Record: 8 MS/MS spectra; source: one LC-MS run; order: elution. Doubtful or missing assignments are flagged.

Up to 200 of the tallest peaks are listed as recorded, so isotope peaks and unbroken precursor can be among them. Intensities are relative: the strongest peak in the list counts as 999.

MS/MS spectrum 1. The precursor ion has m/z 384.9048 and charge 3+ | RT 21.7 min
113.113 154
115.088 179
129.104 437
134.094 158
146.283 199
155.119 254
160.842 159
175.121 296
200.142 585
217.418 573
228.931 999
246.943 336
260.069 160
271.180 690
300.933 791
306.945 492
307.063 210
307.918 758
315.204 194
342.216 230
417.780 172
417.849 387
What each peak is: none made
ID: no confident match
Neutral mass: 1151.693 Da

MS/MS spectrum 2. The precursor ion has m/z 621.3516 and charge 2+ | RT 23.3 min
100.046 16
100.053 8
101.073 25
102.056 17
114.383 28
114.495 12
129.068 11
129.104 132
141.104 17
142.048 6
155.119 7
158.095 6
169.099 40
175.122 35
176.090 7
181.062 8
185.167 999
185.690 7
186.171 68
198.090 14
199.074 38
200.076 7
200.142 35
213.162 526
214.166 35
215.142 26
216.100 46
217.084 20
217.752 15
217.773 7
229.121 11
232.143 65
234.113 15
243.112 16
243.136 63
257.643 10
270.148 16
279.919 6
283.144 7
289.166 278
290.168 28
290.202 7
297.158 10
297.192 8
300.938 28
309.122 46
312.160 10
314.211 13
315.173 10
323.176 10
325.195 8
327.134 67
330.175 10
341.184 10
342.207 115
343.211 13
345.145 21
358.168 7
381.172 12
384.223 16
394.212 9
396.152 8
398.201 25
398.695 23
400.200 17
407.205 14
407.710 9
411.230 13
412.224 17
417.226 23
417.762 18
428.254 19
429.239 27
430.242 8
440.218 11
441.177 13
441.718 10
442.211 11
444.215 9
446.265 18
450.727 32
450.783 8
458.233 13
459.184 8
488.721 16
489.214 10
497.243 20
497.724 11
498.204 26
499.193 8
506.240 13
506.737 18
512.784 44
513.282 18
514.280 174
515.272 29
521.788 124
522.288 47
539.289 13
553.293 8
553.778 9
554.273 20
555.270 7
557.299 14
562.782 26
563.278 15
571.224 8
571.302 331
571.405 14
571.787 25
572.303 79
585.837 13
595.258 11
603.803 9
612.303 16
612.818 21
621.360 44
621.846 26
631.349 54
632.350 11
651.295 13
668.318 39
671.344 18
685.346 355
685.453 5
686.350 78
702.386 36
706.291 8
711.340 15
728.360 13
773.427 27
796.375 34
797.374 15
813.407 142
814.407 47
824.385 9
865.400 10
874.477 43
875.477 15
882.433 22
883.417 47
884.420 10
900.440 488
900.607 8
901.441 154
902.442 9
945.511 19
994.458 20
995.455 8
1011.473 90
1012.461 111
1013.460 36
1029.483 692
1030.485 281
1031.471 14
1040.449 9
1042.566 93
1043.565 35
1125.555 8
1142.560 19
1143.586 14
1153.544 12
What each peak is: none made
ID: no peptide assigned
Neutral mass: 1240.689 Da

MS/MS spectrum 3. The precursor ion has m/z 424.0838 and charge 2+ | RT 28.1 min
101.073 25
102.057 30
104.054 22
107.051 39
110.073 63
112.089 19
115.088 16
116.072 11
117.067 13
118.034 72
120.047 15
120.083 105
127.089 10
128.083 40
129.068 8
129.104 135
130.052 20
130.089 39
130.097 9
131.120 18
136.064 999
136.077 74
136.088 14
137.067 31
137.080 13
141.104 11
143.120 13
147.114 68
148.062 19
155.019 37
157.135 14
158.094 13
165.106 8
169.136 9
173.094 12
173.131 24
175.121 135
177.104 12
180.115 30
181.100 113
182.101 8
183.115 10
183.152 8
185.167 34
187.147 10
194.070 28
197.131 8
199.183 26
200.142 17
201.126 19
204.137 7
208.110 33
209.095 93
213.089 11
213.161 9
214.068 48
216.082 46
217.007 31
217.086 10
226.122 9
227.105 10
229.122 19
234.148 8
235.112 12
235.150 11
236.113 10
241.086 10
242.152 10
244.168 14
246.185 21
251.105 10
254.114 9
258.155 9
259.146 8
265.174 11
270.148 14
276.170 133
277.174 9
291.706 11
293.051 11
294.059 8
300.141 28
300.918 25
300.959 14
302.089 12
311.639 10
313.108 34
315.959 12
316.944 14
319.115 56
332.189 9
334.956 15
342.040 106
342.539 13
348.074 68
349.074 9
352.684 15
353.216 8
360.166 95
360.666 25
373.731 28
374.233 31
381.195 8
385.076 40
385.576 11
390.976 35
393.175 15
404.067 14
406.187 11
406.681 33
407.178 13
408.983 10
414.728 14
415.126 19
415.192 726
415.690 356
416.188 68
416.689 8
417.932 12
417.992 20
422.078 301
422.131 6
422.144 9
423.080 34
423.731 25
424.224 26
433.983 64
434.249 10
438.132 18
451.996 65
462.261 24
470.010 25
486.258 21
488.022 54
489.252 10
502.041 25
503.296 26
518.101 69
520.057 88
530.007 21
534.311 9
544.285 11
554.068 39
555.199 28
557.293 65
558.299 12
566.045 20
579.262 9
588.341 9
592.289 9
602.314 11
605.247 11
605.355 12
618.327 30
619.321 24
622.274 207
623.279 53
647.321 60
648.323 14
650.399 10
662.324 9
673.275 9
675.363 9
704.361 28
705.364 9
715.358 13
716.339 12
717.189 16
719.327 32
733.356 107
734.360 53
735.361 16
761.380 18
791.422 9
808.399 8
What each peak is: none made
ID: none found
Neutral mass: 846.153 Da

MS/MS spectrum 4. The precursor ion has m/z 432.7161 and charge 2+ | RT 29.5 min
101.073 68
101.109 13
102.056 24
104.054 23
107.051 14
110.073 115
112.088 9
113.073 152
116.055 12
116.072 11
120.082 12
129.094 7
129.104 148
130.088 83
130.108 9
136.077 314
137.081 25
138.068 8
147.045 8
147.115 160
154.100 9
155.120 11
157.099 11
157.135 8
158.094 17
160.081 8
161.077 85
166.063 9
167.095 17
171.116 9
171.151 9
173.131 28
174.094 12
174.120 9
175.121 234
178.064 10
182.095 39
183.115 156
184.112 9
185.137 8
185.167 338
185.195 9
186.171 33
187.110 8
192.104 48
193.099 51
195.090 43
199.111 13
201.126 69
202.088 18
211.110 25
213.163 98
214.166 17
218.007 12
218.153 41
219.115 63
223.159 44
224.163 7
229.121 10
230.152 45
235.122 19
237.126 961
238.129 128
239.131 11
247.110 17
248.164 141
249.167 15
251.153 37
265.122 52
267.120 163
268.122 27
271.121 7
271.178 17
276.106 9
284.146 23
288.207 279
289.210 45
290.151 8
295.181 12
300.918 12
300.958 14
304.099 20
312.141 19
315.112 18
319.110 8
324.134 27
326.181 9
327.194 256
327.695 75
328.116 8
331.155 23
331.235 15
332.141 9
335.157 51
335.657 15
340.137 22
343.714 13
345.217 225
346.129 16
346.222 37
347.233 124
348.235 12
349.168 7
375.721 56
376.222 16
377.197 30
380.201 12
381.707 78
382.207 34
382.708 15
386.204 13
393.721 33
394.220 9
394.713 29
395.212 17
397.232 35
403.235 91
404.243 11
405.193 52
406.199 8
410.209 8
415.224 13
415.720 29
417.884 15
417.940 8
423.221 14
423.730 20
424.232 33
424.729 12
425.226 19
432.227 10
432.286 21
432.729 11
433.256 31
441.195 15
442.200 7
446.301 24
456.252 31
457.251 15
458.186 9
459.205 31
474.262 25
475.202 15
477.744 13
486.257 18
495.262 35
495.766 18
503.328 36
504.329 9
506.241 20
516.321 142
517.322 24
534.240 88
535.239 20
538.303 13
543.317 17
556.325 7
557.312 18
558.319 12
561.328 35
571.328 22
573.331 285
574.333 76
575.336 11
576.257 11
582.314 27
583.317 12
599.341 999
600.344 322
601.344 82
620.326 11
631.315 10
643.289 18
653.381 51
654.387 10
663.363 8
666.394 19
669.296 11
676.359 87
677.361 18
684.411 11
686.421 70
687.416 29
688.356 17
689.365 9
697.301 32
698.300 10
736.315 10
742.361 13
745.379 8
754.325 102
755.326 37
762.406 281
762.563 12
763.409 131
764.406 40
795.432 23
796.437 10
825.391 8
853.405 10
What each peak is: 147.115 is y1 +K, 248.164 is y2 +T, 561.328 is y5 +AIE, 304.099 is b2 +[+42.0106]-M[+15.9949]N, 129.104 is y1-H2O, 130.088 is y1-NH3, 230.152 is y2-H2O, 543.317 is y5-H2O, 276.106 is a2, 101.109 is immonium K, 102.056 is immonium E, 104.054 is immonium M, 130.108 is y1-H2O iso1, 249.167 is y2 iso1
ID: [+42.0106]-M[+15.9949]NAIETK (about even)
Neutral mass: 863.418 Da

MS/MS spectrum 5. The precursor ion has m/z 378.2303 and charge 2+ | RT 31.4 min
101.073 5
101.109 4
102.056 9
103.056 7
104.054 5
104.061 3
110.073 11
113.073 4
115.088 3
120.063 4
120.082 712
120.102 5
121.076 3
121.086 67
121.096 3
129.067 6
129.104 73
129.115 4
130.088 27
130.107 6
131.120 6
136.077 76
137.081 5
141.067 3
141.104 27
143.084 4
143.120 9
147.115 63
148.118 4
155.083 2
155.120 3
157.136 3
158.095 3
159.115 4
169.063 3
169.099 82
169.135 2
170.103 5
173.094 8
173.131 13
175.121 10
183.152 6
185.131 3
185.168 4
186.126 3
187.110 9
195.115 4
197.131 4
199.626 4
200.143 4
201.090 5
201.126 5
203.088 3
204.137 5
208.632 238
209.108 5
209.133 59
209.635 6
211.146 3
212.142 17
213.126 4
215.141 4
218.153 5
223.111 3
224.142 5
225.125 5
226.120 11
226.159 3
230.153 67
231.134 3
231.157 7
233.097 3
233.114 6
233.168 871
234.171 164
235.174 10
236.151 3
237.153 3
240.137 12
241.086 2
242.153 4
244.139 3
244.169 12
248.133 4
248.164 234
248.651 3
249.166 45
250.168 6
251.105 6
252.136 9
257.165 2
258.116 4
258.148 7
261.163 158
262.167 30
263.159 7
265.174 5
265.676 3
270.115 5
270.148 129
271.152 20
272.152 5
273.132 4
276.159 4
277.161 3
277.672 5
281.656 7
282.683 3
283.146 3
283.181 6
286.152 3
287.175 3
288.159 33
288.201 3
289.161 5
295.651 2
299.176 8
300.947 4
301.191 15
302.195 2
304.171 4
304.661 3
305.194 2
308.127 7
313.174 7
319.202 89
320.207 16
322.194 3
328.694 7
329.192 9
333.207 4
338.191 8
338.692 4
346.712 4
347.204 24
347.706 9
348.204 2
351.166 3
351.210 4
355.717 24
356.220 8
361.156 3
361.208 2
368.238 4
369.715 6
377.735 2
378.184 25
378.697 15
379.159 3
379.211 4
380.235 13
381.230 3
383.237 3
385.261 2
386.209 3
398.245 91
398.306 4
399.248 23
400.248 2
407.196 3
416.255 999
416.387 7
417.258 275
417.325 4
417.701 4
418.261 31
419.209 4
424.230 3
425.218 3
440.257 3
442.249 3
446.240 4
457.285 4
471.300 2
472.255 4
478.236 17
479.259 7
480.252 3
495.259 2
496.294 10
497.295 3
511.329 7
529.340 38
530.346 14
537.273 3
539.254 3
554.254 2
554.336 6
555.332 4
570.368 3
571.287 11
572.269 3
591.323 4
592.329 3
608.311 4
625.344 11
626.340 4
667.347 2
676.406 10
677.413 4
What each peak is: none made
ID: unassigned
Neutral mass: 754.446 Da

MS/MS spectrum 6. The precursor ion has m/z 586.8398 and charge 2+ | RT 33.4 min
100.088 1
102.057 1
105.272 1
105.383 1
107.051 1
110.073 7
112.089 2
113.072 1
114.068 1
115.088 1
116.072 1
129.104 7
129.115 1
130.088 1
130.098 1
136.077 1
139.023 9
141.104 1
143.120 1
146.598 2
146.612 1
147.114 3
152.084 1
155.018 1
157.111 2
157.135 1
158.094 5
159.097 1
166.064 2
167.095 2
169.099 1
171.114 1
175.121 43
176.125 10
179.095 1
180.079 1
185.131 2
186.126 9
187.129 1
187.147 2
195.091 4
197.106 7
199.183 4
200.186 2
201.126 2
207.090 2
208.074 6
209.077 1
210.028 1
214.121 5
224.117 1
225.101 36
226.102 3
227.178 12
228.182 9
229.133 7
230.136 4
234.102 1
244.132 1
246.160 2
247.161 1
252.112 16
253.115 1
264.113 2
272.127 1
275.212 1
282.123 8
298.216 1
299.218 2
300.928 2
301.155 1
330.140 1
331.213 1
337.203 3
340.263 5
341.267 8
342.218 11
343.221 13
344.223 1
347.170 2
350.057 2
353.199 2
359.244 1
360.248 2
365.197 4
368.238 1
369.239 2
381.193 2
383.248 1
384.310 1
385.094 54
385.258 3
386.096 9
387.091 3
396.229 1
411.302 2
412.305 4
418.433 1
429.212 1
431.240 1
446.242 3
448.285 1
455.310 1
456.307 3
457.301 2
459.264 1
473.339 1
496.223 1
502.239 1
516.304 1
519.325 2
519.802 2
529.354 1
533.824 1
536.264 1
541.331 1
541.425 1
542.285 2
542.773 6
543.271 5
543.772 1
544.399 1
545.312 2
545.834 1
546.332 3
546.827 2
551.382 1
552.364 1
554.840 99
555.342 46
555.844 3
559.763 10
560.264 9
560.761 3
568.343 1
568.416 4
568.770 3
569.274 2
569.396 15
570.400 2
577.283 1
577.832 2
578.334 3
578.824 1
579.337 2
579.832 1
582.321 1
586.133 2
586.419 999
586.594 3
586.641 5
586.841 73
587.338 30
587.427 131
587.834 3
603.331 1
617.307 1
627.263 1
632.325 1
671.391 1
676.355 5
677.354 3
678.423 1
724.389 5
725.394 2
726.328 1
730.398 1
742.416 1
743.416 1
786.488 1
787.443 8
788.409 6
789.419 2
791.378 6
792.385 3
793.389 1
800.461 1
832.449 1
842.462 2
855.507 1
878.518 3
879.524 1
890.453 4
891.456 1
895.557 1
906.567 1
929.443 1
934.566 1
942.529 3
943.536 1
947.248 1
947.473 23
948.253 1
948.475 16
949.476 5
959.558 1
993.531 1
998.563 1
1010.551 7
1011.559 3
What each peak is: none made
ID: not identified
Neutral mass: 1171.665 Da

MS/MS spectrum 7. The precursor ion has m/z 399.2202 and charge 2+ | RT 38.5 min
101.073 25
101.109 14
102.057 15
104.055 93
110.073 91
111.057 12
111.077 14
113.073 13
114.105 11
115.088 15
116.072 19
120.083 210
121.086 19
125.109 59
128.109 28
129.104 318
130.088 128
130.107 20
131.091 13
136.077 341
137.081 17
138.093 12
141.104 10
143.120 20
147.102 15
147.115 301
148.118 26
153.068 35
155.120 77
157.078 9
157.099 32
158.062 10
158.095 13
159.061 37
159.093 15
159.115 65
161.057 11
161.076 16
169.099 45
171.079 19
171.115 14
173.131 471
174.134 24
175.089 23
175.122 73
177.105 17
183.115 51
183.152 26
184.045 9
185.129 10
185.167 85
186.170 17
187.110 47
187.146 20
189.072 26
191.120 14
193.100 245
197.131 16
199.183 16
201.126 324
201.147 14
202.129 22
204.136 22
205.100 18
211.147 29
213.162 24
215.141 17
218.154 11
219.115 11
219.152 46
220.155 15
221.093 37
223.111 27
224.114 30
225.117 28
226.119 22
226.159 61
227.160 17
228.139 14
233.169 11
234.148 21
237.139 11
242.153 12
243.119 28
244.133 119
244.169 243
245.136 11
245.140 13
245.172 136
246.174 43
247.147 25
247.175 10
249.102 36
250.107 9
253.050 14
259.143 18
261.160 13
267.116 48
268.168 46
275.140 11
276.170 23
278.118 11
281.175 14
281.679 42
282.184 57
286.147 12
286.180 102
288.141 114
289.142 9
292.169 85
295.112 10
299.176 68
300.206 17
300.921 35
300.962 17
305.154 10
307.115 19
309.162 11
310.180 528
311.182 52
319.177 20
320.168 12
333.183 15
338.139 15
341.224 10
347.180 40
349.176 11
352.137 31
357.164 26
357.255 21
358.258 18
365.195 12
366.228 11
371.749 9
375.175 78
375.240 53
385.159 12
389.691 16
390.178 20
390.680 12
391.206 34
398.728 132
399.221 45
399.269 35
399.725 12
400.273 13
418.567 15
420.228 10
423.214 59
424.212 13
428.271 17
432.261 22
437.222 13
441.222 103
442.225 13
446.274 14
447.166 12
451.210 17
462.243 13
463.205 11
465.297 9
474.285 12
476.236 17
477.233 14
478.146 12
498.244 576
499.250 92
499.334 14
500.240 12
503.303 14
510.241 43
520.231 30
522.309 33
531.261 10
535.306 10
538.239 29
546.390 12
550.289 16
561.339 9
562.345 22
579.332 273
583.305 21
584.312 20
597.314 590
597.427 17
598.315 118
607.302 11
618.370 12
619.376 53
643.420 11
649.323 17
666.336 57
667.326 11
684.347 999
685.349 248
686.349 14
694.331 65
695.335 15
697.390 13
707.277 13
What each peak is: 147.115 is y1 +K, 310.180 is y2 +Y, 441.222 is y3 +M, 498.244 is y4 +G, 597.314 is y5 +V, 684.347 is y6 +S, 201.126 is b2 +LS, 129.104 is y1-H2O, 130.088 is y1-NH3, 292.169 is y2-H2O, 423.214 is y3-H2O, 666.336 is y6-H2O, 667.326 is y6-NH3, 183.115 is b2-H2O, 282.184 is b3-H2O, 173.131 is a2, 399.221 is precursor 2+, 157.099 is internal-VG, 159.115 is internal-SV-CO, 161.076 is internal-GM-CO, 169.099 is internal-SV-H2O, 187.110 is internal-SV, 189.072 is internal-GM, 244.133 is internal-SVG, 288.141 is internal-VGM, 295.112 is internal-MY, 352.137 is internal-GMY, 375.175 is internal-SVGM, 451.210 is internal-VGMY, 101.109 is immonium K, 104.055 is immonium M, 136.077 is immonium Y, 130.107 is y1-H2O iso1, 131.091 is y1-NH3 iso1, 137.081 is immonium Y iso1, 148.118 is y1 iso1, 174.134 is a2 iso1, 202.129 is b2 iso1, 245.136 is internal-SVG iso1, 289.142 is internal-VGM iso1, 311.182 is y2 iso1, 399.725 is precursor 2+ iso1, 442.225 is y3 iso1, 499.250 is y4 iso1, 598.315 is y5 iso1, 685.349 is y6 iso1, 686.349 is y6 iso2
ID: LSVGMYK (almost certain)
Modifications: none
Cleavages seen: 6 of 6
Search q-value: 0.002
Neutral mass: 796.426 Da
Likely also present: GYGFVTR [z=2] - 175.122 is y1, 221.093 is b2, 276.170 is y2, 278.118 is b3, 375.240 is y3, 522.309 is y4, 579.332 is y5

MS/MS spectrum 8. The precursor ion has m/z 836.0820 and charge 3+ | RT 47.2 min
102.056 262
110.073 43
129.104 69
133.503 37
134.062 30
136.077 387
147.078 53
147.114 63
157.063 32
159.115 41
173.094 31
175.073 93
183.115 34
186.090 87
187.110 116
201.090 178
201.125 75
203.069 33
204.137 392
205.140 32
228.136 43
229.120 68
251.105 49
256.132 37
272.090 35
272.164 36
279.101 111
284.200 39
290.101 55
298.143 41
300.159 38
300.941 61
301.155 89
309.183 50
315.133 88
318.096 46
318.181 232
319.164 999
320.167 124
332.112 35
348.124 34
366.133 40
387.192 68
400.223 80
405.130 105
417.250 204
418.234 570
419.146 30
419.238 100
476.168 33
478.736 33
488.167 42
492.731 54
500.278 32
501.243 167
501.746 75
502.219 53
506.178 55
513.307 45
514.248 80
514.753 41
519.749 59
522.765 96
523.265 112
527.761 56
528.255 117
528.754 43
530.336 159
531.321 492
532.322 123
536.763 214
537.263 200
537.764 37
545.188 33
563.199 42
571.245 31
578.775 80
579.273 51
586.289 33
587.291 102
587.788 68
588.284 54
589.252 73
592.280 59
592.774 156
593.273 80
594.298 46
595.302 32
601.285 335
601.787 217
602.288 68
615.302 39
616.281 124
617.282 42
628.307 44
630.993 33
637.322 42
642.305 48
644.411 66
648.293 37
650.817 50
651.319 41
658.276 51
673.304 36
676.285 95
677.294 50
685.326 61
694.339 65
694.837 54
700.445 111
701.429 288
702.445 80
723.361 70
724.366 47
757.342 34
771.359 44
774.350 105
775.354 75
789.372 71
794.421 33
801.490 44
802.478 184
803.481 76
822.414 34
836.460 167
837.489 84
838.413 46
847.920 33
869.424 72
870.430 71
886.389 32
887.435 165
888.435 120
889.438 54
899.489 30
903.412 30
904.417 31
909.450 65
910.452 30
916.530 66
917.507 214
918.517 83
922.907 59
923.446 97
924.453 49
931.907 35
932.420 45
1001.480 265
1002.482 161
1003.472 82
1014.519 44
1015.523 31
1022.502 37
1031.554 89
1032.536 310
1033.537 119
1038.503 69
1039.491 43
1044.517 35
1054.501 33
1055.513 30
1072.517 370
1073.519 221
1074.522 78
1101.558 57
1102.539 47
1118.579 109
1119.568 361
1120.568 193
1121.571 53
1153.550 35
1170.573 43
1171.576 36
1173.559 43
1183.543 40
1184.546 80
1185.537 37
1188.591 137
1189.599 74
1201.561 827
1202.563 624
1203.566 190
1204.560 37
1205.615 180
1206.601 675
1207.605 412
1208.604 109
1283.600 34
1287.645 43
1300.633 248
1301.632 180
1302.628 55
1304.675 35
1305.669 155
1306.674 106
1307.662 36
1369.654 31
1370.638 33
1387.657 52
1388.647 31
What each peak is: none made
ID: unidentified
Neutral mass: 2505.224 Da

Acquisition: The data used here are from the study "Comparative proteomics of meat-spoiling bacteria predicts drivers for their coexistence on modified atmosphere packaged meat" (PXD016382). Sample details: material: bacterial cells; medium: meat simulation medium; time: exponential growth phase. Proteolytic enzyme: trypsin. Spectra were acquired by HCD fragmentation; the instrument was Q Exactive HF-X.